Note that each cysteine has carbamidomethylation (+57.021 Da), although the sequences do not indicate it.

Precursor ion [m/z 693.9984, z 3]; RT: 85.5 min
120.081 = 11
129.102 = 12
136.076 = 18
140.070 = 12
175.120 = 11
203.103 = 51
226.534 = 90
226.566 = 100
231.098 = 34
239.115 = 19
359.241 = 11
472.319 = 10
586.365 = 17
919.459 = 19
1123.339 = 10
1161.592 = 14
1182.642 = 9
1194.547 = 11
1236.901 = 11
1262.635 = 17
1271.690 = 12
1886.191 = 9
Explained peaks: y1 +R = 175.120; y3 +LA = 359.241; y4 +L = 472.319; y5 +N = 586.365; y8 +DSM = 919.459; y10 +LE = 1161.592; y11 +T = 1262.635; b2 +TE = 231.098; a2 = 203.103; imm Y = 136.076
Assignment: TEYWTHTLEDSMNLLAR
Chance of being right: 99%
PTMs: none | Explained intensity: 40% | Backbone bonds with an ion: 8 of 16 | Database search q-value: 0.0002 | Protein: Citrate synthase (FOMPIDRAFT_1044595, S8EPS7) | Protein positions: 187-203

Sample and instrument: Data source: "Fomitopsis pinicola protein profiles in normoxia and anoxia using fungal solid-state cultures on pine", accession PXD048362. The sample under study is from Fomitopsis pinicola. Protease: trypsin. Instrument = Orbitrap Exploris 480.